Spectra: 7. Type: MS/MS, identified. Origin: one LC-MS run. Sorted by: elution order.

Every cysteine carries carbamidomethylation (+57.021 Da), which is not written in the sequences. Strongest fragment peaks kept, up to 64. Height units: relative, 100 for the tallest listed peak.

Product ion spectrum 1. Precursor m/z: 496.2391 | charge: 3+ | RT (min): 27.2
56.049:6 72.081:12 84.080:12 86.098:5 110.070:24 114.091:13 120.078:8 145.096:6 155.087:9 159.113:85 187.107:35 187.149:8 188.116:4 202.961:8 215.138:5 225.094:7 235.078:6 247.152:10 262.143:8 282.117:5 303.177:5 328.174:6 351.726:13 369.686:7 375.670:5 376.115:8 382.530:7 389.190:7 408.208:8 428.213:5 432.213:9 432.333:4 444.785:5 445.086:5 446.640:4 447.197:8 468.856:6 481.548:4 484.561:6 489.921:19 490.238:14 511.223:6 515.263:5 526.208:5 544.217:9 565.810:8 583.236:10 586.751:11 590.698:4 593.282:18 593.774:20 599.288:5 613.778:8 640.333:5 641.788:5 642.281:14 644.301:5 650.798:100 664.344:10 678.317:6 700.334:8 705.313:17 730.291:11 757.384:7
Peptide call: SVDGSHFLTGSHDK
Confidence in the match: confident
Precursor error: +7.2 ppm
Share of listed intensity explained: 51%
Bond coverage: 6 of 13
Precursor neutral mass: 1485.695 Da
Annotated peaks: 262.14 (y2) | 644.30 (y6) | 757.38 (y7) | 593.28 (y11 2+) | 650.80 (y12 2+) | 700.33 (y13 2+) | 187.11 (b2) | 641.79 (y12-H2O 2+) | 642.28 (y12-NH3 2+) | 159.11 (a2) | 490.24 (precursor-H2O 3+) | 215.14 (internal-LT) | 282.12 (internal-GSH) | 72.08 (immonium V) | 84.08 (immonium K-NH3) | 86.10 (immonium L/I) | 110.07 (immonium H) | 120.08 (immonium F)

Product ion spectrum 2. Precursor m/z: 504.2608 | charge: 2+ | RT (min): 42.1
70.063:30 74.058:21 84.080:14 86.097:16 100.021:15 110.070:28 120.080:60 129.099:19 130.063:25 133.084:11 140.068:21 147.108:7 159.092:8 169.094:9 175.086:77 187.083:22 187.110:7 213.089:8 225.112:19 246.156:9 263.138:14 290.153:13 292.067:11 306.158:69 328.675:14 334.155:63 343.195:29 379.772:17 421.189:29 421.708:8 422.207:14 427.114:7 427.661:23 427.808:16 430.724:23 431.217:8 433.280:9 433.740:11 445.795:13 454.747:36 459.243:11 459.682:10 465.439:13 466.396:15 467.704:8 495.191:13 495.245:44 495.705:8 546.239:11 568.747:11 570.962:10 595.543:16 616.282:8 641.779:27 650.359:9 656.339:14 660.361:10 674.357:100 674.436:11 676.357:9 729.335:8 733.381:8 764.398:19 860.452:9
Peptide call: FWSGGNIAR
Confidence in the match: fairly confident
Precursor error: +8.5 ppm
Share of listed intensity explained: 38%
Bond coverage: 4 of 8
Precursor neutral mass: 1006.507 Da
Annotated peaks: 246.16 (y2) | 674.36 (y7) | 860.45 (y8) | 430.72 (y8 2+) | 334.16 (b2) | 421.19 (b3) | 656.34 (y7-H2O) | 328.68 (y7-H2O 2+) | 422.21 (y8-NH3 2+) | 306.16 (a2) | 495.25 (precursor-H2O 2+) | 86.10 (immonium L/I) | 120.08 (immonium F) | 159.09 (immonium W)

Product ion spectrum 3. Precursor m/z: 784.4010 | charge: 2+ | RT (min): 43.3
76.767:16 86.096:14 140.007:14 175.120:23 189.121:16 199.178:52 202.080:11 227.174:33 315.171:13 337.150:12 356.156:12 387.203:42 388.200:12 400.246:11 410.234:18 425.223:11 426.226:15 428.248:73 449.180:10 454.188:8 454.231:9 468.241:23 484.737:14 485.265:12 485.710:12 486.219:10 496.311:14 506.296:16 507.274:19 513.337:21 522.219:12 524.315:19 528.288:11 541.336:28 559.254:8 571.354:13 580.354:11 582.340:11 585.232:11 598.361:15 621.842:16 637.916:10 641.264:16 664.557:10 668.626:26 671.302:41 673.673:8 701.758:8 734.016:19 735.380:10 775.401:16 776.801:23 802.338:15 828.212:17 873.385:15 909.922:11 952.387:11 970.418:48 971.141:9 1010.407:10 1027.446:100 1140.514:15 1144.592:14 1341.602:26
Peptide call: ILSNIGPADGAGDPDR
Confidence in the match: fairly confident
Precursor error: +15.1 ppm
Share of listed intensity explained: 54%
Bond coverage: 9 of 15
Precursor neutral mass: 1566.787 Da
Annotated peaks: 175.12 (y1) | 387.20 (y3) | 559.25 (y5) | 802.34 (y8) | 873.39 (y9) | 970.42 (y10) | 485.71 (y10 2+) | 1027.45 (y11) | 1140.51 (y12) | 1341.60 (y14) | 671.30 (y14 2+) | 227.17 (b2) | 428.25 (b4) | 541.34 (b5) | 598.36 (b6) | 1010.41 (y11-NH3) | 410.23 (b4-H2O) | 524.32 (b5-NH3) | 580.35 (b6-H2O) | 199.18 (a2) | 513.34 (a5) | 202.08 (internal-SN) | 86.10 (immonium L/I)

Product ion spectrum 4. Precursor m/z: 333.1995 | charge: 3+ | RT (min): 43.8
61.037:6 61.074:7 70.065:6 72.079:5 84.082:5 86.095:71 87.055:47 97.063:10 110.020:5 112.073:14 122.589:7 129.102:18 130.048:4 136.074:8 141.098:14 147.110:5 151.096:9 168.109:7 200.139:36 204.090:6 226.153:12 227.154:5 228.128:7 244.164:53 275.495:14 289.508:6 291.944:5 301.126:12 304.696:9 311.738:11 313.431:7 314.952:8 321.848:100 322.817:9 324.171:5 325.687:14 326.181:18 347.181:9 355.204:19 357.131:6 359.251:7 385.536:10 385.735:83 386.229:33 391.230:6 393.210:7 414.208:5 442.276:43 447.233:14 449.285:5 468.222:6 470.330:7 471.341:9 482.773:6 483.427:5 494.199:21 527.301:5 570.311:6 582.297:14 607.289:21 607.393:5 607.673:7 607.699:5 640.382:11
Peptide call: NLYHIIPK
Confidence in the match: confident
Precursor error: +1.0 ppm
Share of listed intensity explained: 42%
Bond coverage: 6 of 7
Precursor neutral mass: 996.577 Da
Annotated peaks: 147.11 (y1) | 244.16 (y2) | 470.33 (y4) | 607.39 (y5) | 385.74 (y6 2+) | 442.28 (y7 2+) | 129.10 (y1-H2O) | 226.15 (y2-H2O) | 227.15 (y4-NH3 2+) | 87.06 (a1) | 200.14 (a2) | 70.07 (immonium P) | 86.10 (immonium L/I) | 136.07 (immonium Y)

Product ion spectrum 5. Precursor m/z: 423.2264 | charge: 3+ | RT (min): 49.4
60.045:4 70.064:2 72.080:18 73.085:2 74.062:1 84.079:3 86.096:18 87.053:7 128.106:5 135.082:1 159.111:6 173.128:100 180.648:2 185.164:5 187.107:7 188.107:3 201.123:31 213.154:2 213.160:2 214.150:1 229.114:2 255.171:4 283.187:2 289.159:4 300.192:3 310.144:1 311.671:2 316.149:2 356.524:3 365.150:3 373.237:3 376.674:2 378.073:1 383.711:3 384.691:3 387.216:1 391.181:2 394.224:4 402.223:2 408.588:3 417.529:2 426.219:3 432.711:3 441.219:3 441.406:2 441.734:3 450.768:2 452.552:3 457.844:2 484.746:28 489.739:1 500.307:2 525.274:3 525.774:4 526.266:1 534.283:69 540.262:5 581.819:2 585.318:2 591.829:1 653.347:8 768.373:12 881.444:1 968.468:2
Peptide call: SLVSLDLNHNR
Confidence in the match: fairly confident
Precursor error: -8.4 ppm
Share of listed intensity explained: 80%
Bond coverage: 8 of 10
Precursor neutral mass: 1266.657 Da
Annotated peaks: 289.16 (y2) | 426.22 (y3) | 540.26 (y4) | 653.35 (y5) | 768.37 (y6) | 384.69 (y6 2+) | 881.44 (y7) | 484.75 (y8 2+) | 534.28 (y9 2+) | 356.52 (y9 3+) | 201.12 (b2) | 300.19 (b3) | 387.22 (b4) | 500.31 (b5) | 525.27 (y9-H2O 2+) | 525.77 (y9-NH3 2+) | 581.82 (y10-H2O 2+) | 60.05 (a1) | 173.13 (a2) | 159.11 (internal-VS-CO) | 185.16 (internal-LV-CO) | 187.11 (internal-VS) | 213.16 (internal-LV) | 316.15 (internal-SLD) | 72.08 (immonium V) | 86.10 (immonium L/I) | 73.09 (immonium V 13C)

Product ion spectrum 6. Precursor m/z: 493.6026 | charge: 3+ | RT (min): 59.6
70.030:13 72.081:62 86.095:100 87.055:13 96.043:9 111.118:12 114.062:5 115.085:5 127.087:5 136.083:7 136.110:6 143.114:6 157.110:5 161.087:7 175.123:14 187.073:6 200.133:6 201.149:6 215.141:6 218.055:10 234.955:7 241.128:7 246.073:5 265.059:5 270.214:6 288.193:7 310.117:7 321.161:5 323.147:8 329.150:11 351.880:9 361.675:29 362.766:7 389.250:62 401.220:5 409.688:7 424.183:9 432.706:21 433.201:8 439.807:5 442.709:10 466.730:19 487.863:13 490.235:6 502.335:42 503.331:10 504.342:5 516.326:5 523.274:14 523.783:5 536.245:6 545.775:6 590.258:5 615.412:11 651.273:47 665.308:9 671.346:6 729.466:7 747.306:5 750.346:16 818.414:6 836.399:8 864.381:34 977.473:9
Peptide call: TRYDDVNLITIR
Confidence in the match: confident
Precursor error: -2.0 ppm
Share of listed intensity explained: 52%
Bond coverage: 6 of 11
Precursor neutral mass: 1477.786 Da
Annotated peaks: 389.25 (y3) | 502.34 (y4) | 615.41 (y5) | 729.47 (y6) | 536.25 (b4) | 651.27 (b5) | 750.35 (b6) | 864.38 (b7) | 977.47 (b8) | 545.78 (b9 2+) | 157.11 (y1-H2O) | 241.13 (b2-NH3) | 424.18 (b7-NH3 2+) | 72.08 (immonium V) | 86.10 (immonium L/I) | 87.06 (immonium N)

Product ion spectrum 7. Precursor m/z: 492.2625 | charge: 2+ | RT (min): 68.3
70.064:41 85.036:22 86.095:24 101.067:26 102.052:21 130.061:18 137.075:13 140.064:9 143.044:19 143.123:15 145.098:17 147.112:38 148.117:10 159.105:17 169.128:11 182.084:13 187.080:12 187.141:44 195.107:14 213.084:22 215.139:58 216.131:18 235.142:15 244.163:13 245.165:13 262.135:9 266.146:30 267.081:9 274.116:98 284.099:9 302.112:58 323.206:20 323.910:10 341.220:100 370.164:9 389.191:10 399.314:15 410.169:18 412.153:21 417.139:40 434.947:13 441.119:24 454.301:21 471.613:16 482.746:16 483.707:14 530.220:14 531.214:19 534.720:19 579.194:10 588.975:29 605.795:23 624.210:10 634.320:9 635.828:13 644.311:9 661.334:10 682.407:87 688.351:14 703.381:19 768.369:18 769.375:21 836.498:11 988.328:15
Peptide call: DWDLLPPK
Confidence in the match: confident
Precursor error: -2.0 ppm
Share of listed intensity explained: 40%
Bond coverage: 6 of 7
Precursor neutral mass: 982.510 Da
Annotated peaks: 147.11 (y1) | 244.16 (y2) | 341.22 (y3) | 454.30 (y4) | 682.41 (y6) | 302.11 (b2) | 417.14 (b3) | 530.22 (b4) | 323.21 (y3-H2O) | 284.10 (b2-H2O) | 274.12 (a2) | 70.06 (immonium P) | 86.10 (immonium L/I) | 148.12 (y1 13C)

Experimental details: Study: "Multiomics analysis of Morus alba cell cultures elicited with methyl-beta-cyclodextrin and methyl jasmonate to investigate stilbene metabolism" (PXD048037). organism=Morus alba. Conditions of this sample: material: suspension culture cells; extract: total protein, phenol extraction, tryptic digest. Enzyme: trypsin. The instrument was 6550 iFunnel Q-TOF LC/MS, and the fragmentation method was CID.